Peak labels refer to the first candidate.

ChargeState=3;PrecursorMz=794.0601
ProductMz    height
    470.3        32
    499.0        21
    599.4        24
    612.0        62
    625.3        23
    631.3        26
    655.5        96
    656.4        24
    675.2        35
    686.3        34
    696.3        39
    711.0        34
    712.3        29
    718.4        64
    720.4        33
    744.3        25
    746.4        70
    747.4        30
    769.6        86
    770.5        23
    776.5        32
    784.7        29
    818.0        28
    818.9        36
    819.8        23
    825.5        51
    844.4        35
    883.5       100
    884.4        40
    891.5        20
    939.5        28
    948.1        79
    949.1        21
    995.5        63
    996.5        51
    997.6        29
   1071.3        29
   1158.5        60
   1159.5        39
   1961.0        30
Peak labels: 470.3 [y_4] | 599.4 [y_5 +E] | 746.4 [y_6 +F] | 883.5 [y_7 +H] | 996.5 [y_8 +I] | 499.0 [y_8++] | 612.0 [y_10++ +PE] | 655.5 [y_11++ +S] | 769.6 [y_13++ +VE] | 818.9 [y_14++ +V] | 948.1 [y_16++ +EE] | 675.2 [y_17+++ +K] | 718.4 [y_18+++ +E] | 744.3 [b_6] | 1071.3 [b_9 +VVE] | 1158.5 [b_10 +S] | 818.0 [b_14++] | 891.5 [b_15++ +F] | 825.5 [b_7-H2O] | 995.5 [b_17-H2O++] | 939.5 [y_16-NH3++ or y_16-H2O++] | 747.4 [y_6 iso1] | 884.4 [y_7 iso1] | 997.6 [y_8 iso1] | 1159.5 [b_10 iso1]
Top candidate: (+42.01)-ADEKEEVVESPEIHFEPVVR
Assignment confidence: 99%
Modified residues: acetylation on the N-terminus
Formula: C105H162N26O37
Calculated mass: 2379.1594 Da
Intensity explained: 73%
Bonds covered: 12 of 19
Precursor neutral mass: 2379.158 Da
Residues whose order the peaks leave open: A1-D2, V8-E9, P11-E12, P17-R20

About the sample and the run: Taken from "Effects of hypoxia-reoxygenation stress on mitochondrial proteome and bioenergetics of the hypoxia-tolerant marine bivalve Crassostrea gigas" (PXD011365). The sample analysed here came from Magallana gigas. Conditions of this sample: material: gill mitochondria; extract: phosphoprotein-enriched mitochondrial proteins. Peptides were generated by digestion with trypsin. Fragmentation used: CID. Low-resolution MS/MS; allow 0.5 m/z on fragment masses.